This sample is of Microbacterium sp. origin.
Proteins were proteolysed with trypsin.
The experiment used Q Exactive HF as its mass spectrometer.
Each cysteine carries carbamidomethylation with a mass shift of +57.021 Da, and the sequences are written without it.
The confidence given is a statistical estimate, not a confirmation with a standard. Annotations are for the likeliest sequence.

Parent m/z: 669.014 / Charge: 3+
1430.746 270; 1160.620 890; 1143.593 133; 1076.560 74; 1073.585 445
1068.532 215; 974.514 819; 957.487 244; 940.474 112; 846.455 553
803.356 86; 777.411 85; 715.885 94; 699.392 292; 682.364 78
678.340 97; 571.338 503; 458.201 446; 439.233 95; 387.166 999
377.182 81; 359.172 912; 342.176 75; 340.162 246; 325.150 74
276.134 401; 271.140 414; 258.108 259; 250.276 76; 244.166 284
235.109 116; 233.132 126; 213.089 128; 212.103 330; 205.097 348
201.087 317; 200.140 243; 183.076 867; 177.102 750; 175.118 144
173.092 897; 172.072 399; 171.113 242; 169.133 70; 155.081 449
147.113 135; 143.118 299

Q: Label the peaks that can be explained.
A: 143.118 internal AV-CO; 147.113 y1; 171.113 internal AV; 172.072 internal GN; 173.092 a2; 177.102 internal GF-CO; 183.076 b2-H2O; 201.087 b2; 205.097 internal GF; 244.166 y2; 258.108 b3; 271.140 internal VGN; 276.134 internal QF; 342.176 internal AVGN; 387.166 b4-H2O; 458.201 b5-H2O; 571.338 y5; 682.364 y6-NH3; 699.392 y6; 715.885 y13++; 846.455 y7; 957.487 y8-NH3; 974.514 y8; 1073.585 y9; 1143.593 y10-NH3; 1160.620 y10; 1430.746 y13

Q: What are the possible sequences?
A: EAGFAVGNVSVQFQGNRPK - 99%

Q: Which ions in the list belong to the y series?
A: y1, y2, y5, y6, y7, y8, y9, y10 and y13.

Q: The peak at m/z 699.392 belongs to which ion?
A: You are looking at y6 at m/z 699.392, which corresponds to the last 6 residues (QGNRPK), charge 1+.